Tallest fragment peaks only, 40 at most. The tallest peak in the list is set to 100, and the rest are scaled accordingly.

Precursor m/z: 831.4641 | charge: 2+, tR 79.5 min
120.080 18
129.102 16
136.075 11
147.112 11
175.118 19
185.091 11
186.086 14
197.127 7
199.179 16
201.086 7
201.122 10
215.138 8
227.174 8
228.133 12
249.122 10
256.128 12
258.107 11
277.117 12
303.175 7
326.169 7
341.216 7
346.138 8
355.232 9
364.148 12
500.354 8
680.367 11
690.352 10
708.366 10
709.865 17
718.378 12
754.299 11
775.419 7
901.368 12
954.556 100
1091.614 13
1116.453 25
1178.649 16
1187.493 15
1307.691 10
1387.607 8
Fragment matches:
954.56  y8
175.12  y1
709.87  y12-NH3++
1178.65  y10
199.18  a2
1091.61  y9
718.38  y12++
258.11  internal QE
680.37  a6
690.35  b6-H2O
708.37  b6
1307.69  y11
355.23  b3
227.17  b2
500.35  y4
326.17  internal PEV
Suggested sequence: LIQESHPEVELIVR (prob. 99%)
Calculated monoisotopic mass: 1660.9148 Da; Error: -0.7 ppm; Matched intensity: 50%; Backbone bonds with an ion: 7 of 13; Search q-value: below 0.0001; Organism: Sparus aurata; Precursor neutral mass: 1660.914 Da; Order not shown by the fragments: P7-E10, L11-V13
Likely interfering peptide: FESLASQFSDC[+57.0215]SSAK (2+), giving y1 147.11, b2 277.12, b3 364.15, y7 754.30, y8 901.37, y10 1116.45, y11 1187.49, y13 1387.61

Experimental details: Taxon: Sparus aurata. Enzyme: trypsin. The spectra were recorded on Q Exactive.